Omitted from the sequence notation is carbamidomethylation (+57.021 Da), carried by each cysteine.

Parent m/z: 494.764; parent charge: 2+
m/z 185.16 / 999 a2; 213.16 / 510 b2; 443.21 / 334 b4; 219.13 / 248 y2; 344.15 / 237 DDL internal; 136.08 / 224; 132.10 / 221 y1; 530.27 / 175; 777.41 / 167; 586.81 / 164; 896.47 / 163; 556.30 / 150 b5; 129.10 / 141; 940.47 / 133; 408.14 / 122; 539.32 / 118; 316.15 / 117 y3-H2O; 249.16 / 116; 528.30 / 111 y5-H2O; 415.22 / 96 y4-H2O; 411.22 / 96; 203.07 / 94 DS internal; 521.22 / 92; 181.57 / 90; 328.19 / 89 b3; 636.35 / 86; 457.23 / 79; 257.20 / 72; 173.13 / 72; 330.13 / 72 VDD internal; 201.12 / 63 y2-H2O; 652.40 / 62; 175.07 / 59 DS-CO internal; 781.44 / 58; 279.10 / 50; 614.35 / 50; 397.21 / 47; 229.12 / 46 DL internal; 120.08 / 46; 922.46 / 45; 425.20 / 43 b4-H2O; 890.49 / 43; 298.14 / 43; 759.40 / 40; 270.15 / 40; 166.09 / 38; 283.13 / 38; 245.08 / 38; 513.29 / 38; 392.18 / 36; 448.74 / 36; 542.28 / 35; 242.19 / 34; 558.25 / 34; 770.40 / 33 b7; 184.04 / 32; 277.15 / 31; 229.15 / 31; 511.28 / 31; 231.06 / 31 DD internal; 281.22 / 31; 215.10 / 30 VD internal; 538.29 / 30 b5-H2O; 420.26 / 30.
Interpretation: LVDDLVDSL (confidence 0.99)
Modified residues: none
Theoretical neutral mass: 987.5124 Da
Cleavages seen: 6 of 8
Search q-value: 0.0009
Source protein: Reticulon-4 (RTN4, Q9NQC3)
Residues: 1111-1119
Species: Homo sapiens

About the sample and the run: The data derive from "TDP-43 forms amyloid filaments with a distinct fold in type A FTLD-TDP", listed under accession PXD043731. Species sampled: Homo sapiens. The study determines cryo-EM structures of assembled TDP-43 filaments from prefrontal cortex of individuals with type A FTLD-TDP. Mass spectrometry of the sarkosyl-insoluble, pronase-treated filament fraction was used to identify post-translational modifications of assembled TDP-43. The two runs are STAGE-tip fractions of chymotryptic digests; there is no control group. The proteins had been digested by chymotrypsin. How were the spectra acquired? On Orbitrap Eclipse, using HCD.